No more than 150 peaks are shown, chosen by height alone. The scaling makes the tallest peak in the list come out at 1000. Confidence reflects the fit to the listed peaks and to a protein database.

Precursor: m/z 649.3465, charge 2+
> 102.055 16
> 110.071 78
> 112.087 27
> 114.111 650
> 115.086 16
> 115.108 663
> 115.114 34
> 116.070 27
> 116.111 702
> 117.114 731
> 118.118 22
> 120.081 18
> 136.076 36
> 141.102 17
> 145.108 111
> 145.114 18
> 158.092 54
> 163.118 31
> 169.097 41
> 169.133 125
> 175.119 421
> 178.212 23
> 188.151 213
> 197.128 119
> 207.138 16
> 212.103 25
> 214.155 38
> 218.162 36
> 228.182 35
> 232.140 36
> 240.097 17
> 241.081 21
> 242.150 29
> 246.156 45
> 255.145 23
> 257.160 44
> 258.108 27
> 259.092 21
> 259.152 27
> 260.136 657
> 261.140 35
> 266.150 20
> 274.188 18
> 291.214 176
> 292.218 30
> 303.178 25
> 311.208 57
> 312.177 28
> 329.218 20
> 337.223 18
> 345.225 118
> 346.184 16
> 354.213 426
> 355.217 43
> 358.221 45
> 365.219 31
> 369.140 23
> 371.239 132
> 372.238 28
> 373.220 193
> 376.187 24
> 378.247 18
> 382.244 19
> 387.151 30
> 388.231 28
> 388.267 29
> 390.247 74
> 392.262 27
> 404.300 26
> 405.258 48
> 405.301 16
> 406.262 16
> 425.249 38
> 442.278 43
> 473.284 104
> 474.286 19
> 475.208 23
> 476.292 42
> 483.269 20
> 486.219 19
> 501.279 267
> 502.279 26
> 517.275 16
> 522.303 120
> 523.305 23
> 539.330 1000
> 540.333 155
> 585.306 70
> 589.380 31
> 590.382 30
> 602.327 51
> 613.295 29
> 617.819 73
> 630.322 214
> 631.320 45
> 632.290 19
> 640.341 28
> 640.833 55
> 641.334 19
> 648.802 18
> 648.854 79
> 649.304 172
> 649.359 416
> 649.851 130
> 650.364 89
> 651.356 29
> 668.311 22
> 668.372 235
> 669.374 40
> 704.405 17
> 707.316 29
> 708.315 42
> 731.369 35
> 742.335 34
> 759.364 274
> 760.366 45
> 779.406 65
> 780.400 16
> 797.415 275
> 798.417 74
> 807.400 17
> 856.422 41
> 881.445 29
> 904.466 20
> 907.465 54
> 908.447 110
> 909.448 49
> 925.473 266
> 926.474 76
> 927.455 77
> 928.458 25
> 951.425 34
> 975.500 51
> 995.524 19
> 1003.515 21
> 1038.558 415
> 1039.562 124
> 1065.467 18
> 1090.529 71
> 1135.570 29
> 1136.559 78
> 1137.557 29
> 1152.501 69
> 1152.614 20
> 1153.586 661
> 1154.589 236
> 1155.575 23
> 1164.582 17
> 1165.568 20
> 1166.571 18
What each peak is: 175.12 [y1], 274.19 [y2], 371.24 [y3], 442.28 [y4], 539.33 [y5], 668.37 [y6], 797.42 [y7], 925.47 [y8], 1038.56 [y9], 260.14 [b1], 373.22 [b2], 501.28 [b3], 630.32 [b4], 759.36 [b5], 856.42 [b6], 927.46 [b7], 158.09 [y1-NH3], 257.16 [y2-NH3], 354.21 [y3-NH3], 425.25 [y4-NH3], 522.30 [y5-NH3], 779.41 [y7-H2O], 907.47 [y8-H2O], 908.45 [y8-NH3], 483.27 [b3-H2O], 613.30 [b4-NH3], 742.34 [b5-NH3], 232.14 [a1], 345.23 [a2], 473.28 [a3], 602.33 [a4], 731.37 [a5], 640.34 [precursor-H2O(2+)], 640.83 [precursor-NH3(2+)], 141.10 [int(PA-CO)], 169.10 [int(PA)], 169.13 [int(PV-CO)], 197.13 [int(PV)], 214.16 [int(LQ-CO)], 240.10 [int(QE-H2O)], 241.08 [int(EE-H2O)], 242.15 [int(LQ)], 258.11 [int(QE)], 259.09 [int(EE)], 266.15 [int(PAP)], 365.22 [int(PAPV)], 369.14 [int(QEE-H2O)], 387.15 [int(QEE)], 102.06 [E immonium], 112.09 [R-NH3 immonium], 145.11 [tag ion], 114.11 [tag reporter], 115.11 [tag reporter], 115.11 [tag reporter], 116.11 [tag reporter], 117.11 [tag reporter], 118.12 [tag reporter M+1], 261.14 [b1 M+1], 355.22 [y3-NH3 M+1], 474.29 [a3 M+1], 502.28 [b3 M+1], 523.31 [y5-NH3 M+1], 540.33 [y5 M+1], 631.32 [b4 M+1], 641.33 [precursor-NH3(2+) M+1], 669.37 [y6 M+1], 760.37 [b5 M+1], 798.42 [y7 M+1], 909.45 [y8-NH3 M+1], 926.47 [y8 M+1], 928.46 [b7 M+1], 1039.56 [y9 M+1]
Ranked matches:
- [iTRAQ4plex]-DLQEEPAPVR (99%)
Molecular formula: C53[13C]3H92N15[15N]O19
Mass error: -0.9 ppm
Matched intensity: 70%
Bond coverage: 9 of 9
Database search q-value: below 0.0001
Protein's organism: Mus musculus
Neutral mass: 1296.678 Da
Stretches of unproven order: none

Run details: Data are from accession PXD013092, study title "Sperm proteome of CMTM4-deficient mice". The sample was sourced from Mus musculus. Recorded for this sample: material: sperm; itraq mix: Cmtm4 knockout and wild type. Digested with trypsin. For these measurements the instrument was Q Exactive.